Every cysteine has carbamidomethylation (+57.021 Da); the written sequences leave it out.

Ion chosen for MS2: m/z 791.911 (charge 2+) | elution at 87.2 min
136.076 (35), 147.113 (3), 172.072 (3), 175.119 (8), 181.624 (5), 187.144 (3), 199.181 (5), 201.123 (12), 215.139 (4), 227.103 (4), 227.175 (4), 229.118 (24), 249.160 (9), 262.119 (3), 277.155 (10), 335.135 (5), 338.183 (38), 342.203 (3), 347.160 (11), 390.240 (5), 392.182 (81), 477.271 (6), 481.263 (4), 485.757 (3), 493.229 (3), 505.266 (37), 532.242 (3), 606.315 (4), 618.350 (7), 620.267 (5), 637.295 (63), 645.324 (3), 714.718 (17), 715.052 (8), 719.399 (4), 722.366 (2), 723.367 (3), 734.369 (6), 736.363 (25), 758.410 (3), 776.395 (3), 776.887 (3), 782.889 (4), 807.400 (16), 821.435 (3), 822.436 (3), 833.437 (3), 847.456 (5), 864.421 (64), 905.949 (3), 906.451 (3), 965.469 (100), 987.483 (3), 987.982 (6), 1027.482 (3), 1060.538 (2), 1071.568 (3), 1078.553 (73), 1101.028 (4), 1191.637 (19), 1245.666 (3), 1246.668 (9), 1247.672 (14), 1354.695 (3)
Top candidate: DLYIITGAVPSDYR (confidence 99%)
Chemical formula: C72H111N17O23
Monoisotopic mass: 1581.8039 Da
Explained intensity: 81%
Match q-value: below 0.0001
Neutral mass: 1581.807 Da
Order not shown by the fragments: D1-L2, P10-D12
Fragment assignments: 965.469 (y_9); 392.182 (b_3); 1078.553 (y_10); 864.421 (y_8); 637.295 (y_5); 338.183 (y_2); 505.266 (b_4); 136.076 (imm(Y)); 736.363 (y_6); 229.118 (b_2); 1191.637 (y_11); 807.400 (y_7); 201.123 (a_2); 277.155 (internal LY); 249.160 (internal LY-CO); 175.119 (y_1); 618.350 (b_5); 477.271 (a_4); 847.456 (b_8); 390.240 (internal LYI); 620.267 (y_5-NH3); 199.181 (internal II-CO); 719.399 (b_6); 227.175 (internal II); 215.139 (internal IT); 187.144 (internal IT-CO); 758.410 (b_7-H2O); 1354.695 (y_12); 1060.538 (y_10-H2O)

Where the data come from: The sample analysed here came from Cricetulus griseus. Conditions of this sample: strain: CHO-K1GS (non-antibody producing); material: cell pellet; medium: CD FortiCHO with 4 mM L-glutamine; treatment: cycloheximide before harvest; dose: 100 µg/ml for 5 min; time: 96 h (exponential phase). Digestion enzyme: trypsin. The measurements used Orbitrap Eclipse as the mass spectrometer and HCD for fragmentation.